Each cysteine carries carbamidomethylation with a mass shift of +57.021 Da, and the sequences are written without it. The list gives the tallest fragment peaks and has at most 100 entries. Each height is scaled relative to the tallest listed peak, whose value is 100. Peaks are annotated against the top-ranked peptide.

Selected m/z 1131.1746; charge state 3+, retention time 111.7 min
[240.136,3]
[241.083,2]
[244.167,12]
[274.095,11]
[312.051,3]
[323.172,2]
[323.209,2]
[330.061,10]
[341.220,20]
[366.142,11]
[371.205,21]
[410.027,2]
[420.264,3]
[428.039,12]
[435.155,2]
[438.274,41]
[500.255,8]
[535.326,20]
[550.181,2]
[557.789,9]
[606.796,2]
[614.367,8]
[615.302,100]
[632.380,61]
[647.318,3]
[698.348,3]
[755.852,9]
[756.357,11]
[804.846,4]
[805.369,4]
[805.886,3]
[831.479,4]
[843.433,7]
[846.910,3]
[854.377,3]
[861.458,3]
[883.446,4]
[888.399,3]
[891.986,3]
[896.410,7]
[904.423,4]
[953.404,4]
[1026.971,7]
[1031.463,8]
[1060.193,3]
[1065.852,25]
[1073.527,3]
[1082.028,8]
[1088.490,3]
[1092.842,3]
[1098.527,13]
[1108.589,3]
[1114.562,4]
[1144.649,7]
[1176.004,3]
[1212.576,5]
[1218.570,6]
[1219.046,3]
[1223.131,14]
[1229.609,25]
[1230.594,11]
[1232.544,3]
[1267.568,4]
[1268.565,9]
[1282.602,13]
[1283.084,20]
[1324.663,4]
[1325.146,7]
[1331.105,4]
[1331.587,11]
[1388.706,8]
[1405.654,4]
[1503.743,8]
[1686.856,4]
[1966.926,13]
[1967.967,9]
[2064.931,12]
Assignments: y2 +PK (244.167), y3 +P (341.220), y4 +P (438.274), y5 +P (535.326), y6 +P (632.380), y8 +AQ (831.479), y11 +EAL (1144.649), y13 +ED (1388.706), y14 +D (1503.743), b3 +RVD (371.205), b4 +E (500.255), b5 +F (647.318), b7 +PV (843.433), b9 +RD (1114.562), b9^2 (557.789), b10 +D (1229.609), b10^2 (615.302), b13^2 +PS[Phospho]D (804.846), b14^2 +V (854.377), y3-H2O (323.209), y4-H2O (420.264), y19-H3PO4 (2064.931), b10-NH3 (1212.576), b10-NH3^2 (606.796), b12-H3PO4^2 (698.348), b13-H3PO4^2 (755.852), b16-H3PO4^2 (953.404), b23-H3PO4^2 (1331.587), int(QPP) (323.172), b13-H3PO4^2 M+1 (756.357)
Top hit: RVDEFPVRDDPS[Phospho]DVT[Phospho]DEDEALAQPPPPPK, probability 90%
Modifications: phosphorylation on S12 and phosphorylation on T15
Elemental formula: C140H217N37O57P2
Monoisotopic mass: 3390.4694 Da
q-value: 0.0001
Order taken from the database: R1-D3, P6-V7, R8-D9, P11-D13, E17-D18, E19-L21, A22-Q23, P28-K29

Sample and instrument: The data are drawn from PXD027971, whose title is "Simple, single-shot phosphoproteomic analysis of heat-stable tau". Organisms in this study: Macaca mulatta and Rattus norvegicus. Recorded for this sample: material: dorsolateral prefrontal cortex; time: 28.6 years of age; age group: aged; extract: heat-stable fraction, TiO2 phosphopeptide enrichment. Cleavage enzyme: trypsin. The experiment used Q Exactive as its mass spectrometer.